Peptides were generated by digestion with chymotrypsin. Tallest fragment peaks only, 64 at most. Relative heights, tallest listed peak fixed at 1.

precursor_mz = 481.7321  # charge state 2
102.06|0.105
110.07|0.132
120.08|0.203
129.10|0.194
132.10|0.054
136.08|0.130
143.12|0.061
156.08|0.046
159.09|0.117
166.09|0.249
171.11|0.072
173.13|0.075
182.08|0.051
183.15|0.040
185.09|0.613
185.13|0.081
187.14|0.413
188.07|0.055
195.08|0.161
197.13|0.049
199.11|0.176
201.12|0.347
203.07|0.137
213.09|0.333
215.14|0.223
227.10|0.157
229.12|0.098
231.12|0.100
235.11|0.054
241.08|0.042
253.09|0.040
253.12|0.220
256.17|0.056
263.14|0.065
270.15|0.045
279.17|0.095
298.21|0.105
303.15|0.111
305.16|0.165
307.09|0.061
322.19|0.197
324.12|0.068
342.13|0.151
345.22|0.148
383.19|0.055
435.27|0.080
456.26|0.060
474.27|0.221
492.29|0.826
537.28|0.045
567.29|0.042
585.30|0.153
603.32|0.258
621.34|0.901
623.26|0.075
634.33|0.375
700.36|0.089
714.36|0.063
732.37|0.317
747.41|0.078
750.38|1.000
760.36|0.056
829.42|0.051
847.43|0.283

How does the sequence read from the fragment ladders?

The 2+ precursor ion, m/z 481.7321, has neutral mass 961.450 Da.

y series, C-terminal residue first, counted from water plus a proton (19.018):
y1 166.09: +147.07 = F
y2 322.19: +156.10 = R
y3 435.27: +113.08 = L/I
y4 492.29: +57.02 = G
y5 621.34: +129.05 = E
y6 750.38: +129.04 = E
y7 847.43: +97.05 = P
MH+ - last y ion: 115.03 = D

The b ladder begins at 1.007 (a proton) and is read from the N-terminus:
b2 213.09: +212.08 = perhaps D + P (order unknown)
b3 342.13: +129.04 = E

The peptide matched here is DPEEGIRF; its mass is calculated as 961.451 Da. These steps cannot tell L from I.

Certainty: 0.99
Assigned peaks: E immonium = 102.06, F immonium = 120.08, internal GI-CO = 143.12, y1 = 166.09, internal GI = 171.11, a2 = 185.09, b2-H2O = 195.08, internal PE-CO = 199.11, b2 = 213.09, internal PE = 227.10, y2-NH3 = 305.16, y2 = 322.19, b3-H2O = 324.12, b3 = 342.13, y3 = 435.27, internal EGIR = 456.26, y4 = 492.29, y5 = 621.34, y6-H2O = 732.37, y6 = 750.38, y7-H2O = 829.42, y7 = 847.43